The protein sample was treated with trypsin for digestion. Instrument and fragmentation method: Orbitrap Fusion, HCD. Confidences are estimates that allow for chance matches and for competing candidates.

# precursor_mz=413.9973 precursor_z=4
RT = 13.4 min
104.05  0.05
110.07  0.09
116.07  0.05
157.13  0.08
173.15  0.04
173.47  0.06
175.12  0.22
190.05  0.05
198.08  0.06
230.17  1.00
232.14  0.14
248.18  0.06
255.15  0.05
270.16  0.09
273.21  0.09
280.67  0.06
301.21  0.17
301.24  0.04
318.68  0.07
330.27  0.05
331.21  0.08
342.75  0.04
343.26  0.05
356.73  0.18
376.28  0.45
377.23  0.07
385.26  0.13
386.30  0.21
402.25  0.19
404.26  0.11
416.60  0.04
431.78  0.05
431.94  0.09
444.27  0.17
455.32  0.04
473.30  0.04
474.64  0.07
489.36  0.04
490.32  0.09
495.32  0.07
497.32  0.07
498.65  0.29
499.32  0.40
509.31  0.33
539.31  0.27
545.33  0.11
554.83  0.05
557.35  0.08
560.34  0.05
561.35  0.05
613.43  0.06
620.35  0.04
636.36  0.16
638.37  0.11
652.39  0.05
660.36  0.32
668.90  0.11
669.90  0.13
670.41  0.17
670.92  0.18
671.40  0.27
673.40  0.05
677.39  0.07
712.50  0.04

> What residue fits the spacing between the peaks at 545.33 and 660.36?
With a residue mass of 115.03, aspartate (D) matches the gap of 115.03.

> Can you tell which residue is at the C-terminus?
R, that is, arginine.

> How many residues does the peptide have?
Residue count: 10.

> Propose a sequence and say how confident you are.
1) [TMT6plex]-ALMDK[TMT6plex]PHNIR [99%]

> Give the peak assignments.
104.05	imm(M)
110.07	imm(H)
175.12	y1
230.17	whole tag
270.16	y4 2+
273.21	a1
301.21	b1
318.68	y5 2+
386.30	a2
402.25	y3
497.32	y6 2+
509.31	b5 2+
539.31	y4
545.33	b3
554.83	y7 2+
620.35	y8 2+
636.36	y5
660.36	b4